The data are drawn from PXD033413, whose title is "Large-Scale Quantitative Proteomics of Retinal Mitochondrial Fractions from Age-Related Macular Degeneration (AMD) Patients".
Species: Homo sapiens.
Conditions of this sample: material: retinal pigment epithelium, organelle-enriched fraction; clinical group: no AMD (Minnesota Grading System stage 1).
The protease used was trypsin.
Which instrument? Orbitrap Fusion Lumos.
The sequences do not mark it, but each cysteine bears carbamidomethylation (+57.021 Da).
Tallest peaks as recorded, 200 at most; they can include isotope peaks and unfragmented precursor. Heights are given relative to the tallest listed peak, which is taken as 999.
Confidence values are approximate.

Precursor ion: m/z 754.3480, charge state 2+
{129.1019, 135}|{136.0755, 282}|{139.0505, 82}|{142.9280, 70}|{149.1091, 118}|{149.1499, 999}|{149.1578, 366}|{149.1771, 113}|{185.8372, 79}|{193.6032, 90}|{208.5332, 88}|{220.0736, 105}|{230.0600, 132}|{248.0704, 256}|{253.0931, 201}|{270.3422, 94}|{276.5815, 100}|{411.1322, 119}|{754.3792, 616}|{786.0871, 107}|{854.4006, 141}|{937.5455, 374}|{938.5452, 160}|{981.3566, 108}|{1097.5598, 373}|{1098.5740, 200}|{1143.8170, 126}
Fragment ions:
1097.5598 y9
248.0704 b2 +CS
411.1322 b3 +Y
129.1019 y1-H2O
230.0600 b2-H2O
220.0736 a2
136.0755 Imm-Y
Possible peptides:
1) CSYPYGFFLEPK [60%]
2) anything else [40%]
Measured neutral mass: 1506.681 Da